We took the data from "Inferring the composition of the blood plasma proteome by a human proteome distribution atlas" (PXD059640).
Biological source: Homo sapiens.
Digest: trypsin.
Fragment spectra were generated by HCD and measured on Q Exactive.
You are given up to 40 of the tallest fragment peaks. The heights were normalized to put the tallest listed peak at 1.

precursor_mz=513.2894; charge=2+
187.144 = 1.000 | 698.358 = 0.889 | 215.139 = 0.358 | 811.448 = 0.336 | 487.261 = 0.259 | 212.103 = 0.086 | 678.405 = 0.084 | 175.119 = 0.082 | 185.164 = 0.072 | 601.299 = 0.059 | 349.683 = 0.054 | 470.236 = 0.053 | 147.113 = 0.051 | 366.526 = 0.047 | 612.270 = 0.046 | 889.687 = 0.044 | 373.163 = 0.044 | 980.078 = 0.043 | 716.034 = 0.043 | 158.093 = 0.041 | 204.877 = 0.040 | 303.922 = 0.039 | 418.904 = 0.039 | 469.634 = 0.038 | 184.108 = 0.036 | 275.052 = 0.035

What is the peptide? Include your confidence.
1. TILPNPQSR (confidence 99%)

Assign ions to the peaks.
ion	m/z
y1-NH3	158.093
y1	175.119
internal-PN-CO	184.108
a2	187.144
internal-PN	212.103
b2	215.139
y6++	349.683
y4-NH3	470.236
y4	487.261
y6	698.358
y7	811.448

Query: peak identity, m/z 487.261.
The signal at m/z 487.261 corresponds to y4, namely the last 4 residues (PQSR), charge 1+.

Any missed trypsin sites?
None.

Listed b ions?
b2.

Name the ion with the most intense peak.
m/z 187.144 is labelled a2, which refers to the first 2 residues (TI), charge 1+, minus CO.